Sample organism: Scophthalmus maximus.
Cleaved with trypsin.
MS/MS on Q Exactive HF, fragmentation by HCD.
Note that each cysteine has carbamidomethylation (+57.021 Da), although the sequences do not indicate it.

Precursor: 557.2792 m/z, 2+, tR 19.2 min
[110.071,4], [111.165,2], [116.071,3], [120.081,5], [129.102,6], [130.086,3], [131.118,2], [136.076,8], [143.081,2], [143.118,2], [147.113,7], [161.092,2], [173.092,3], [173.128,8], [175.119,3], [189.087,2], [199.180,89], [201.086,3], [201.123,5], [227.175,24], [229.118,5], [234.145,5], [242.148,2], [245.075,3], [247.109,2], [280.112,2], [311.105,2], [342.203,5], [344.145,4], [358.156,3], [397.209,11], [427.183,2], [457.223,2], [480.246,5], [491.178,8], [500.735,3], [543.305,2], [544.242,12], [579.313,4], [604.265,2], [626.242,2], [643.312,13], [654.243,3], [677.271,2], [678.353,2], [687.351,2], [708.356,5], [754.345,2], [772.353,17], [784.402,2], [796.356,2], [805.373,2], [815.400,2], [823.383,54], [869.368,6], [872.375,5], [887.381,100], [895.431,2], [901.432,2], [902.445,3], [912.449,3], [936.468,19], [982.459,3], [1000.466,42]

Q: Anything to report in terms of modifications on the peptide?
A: Yes, as follows: oxidation on M6.

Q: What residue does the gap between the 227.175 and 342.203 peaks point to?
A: The separation is 115.028, consistent with aspartate (D) at residue mass 115.027.

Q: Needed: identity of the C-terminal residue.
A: Lysine, written K.

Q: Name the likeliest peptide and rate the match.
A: ILDEVM[Oxidation]YSK (prob. 99%)

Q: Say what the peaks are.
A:
- 129.102: y1-H2O
- 130.086: y1-NH3
- 136.076: imm Y
- 147.113: y1
- 199.180: a2
- 201.123: int(LD-CO)
- 227.175: b2
- 229.118: int(LD)
- 234.145: y2
- 245.075: int(DE)
- 247.109: int(VM[Oxidation])
- 311.105: int(M[Oxidation]Y)
- 342.203: b3
- 344.145: int(DEV)
- 397.209: y3
- 480.246: y4-CH4SO
- 491.178: int(DEVM[Oxidation])
- 500.735: y8(2+)
- 544.242: y4
- 579.313: y5-CH4SO
- 643.312: y5
- 708.356: y6-CH4SO
- 754.345: y6-H2O
- 772.353: y6
- 823.383: y7-CH4SO
- 869.368: y7-H2O
- 887.381: y7
- 936.468: y8-CH4SO
- 982.459: y8-H2O
- 1000.466: y8

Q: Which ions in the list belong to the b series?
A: b2 and b3.

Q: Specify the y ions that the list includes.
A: y1, y2, y3, y4, y5, y6, y7 and y8.

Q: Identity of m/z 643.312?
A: Peak m/z 643.312 -> y5: the last 5 residues (VMYSK), charge 1+.